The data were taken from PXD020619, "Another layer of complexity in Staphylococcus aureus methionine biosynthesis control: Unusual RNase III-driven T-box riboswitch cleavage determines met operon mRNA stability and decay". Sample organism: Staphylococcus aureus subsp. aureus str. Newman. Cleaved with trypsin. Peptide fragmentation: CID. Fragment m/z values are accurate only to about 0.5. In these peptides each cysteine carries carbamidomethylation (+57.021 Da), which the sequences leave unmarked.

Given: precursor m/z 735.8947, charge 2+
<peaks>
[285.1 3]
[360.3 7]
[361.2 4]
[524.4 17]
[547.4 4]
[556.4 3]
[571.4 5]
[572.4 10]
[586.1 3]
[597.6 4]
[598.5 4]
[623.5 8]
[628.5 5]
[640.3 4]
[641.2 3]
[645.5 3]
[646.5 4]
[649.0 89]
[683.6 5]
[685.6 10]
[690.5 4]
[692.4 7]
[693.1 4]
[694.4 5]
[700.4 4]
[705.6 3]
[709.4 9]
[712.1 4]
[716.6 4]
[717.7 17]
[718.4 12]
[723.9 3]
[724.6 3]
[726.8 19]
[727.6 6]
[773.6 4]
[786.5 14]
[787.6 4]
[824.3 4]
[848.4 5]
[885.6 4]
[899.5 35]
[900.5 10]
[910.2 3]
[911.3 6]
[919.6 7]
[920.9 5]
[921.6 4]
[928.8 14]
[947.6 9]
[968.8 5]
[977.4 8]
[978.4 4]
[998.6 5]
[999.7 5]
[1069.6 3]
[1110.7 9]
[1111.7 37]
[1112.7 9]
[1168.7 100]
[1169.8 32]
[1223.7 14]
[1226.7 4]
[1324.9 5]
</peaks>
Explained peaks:
mz,ion
1168.7,y10
649.0,y11++
1111.7,y9
899.5,y7
1169.8,y10 isotope
726.8,parent-H2O++
524.4,y4
786.5,y6
1223.7,b11
572.4,b6
900.5,y7 isotope
685.6,b7
947.6,b9
1112.7,y9 isotope
1110.7,b10
623.5,y5
692.4,y12++
360.3,b4
919.6,a9
848.4,b8
1324.9,b12
787.6,y6 isotope
Rank 1: SSKGPDLYVYLTK [99%]
Modified residues: none | Elemental formula: C68H107N15O21 | Monoisotopic mass: 1469.7766 Da | Matched intensity: 69% | Bond coverage: 11 of 12 | Organism: Staphylococcus aureus | Neutral mass: 1469.775 Da | Order not shown by the fragments: P5-D6